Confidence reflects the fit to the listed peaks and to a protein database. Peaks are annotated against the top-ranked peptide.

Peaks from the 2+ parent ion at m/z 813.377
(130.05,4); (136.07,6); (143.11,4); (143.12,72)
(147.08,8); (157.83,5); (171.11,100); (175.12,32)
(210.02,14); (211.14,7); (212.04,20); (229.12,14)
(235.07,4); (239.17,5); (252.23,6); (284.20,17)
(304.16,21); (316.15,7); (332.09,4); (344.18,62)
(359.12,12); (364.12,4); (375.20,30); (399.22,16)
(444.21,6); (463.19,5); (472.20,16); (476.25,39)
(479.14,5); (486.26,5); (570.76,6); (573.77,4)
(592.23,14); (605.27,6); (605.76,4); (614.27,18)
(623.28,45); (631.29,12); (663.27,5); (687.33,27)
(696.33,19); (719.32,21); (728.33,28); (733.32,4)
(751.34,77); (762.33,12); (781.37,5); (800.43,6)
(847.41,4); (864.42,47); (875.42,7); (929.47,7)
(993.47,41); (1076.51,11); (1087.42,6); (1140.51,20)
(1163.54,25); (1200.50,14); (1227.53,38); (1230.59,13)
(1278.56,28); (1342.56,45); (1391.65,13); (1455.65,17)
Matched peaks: 143.12 a2; 171.11 b2; 175.12 y1; 229.12 internal LD; 235.07 internal SM[+15.9949]; 284.20 b3; 304.16 y2; 316.15 internal LDS; 364.12 internal SM[+15.9949]E; 375.20 y3; 399.22 b4; 476.25 y4; 479.14 internal DSM[+15.9949]E; 486.26 b5; 570.76 y9^2+; 605.27 y5-H2O; 605.76 y10-NH3^2+; 614.27 y10^2+; 623.28 y5; 663.27 y11-NH3^2+; 696.33 y12-CH4SO^2+; 719.32 y12-H2O^2+; 728.33 y12^2+; 733.32 y6-H2O; 751.34 y6; 762.33 b7; 781.37 p-CH4SO^2+; 800.43 y7-CH4SO; 864.42 y7; 875.42 b8; 929.47 y8-CH4SO; 993.47 y8; 1140.51 y9; 1163.54 y10-CH4SO; 1227.53 y10; 1278.56 y11-CH4SO; 1342.56 y11; 1391.65 y12-CH4SO; 1455.65 y12
Top hit: AVLDSM[+15.9949]ELQM[+15.9949]TAER
Confidence: 99%
Mods: oxidation on M6 and oxidation on M10
Monoisotopic mass: 1624.7437 Da
Intensity explained: 76%
Bond coverage: 12 of 13
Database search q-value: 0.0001
Protein: Uncharacterized protein slr1128 (slr1128, P72655)
Residues: 167-180
Neutral mass: 1624.739 Da
Residues the ladder does not order: A1-V2

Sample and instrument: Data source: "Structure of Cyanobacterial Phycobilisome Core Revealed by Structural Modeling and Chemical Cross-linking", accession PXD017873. Sample from Synechocystis sp. PCC 6803 substr. GT-S. The sample: treatment: BS3 chemical cross-linking. Enzyme used for proteolysis: trypsin. The mass spectrometer used for acquisition was Q Exactive HF.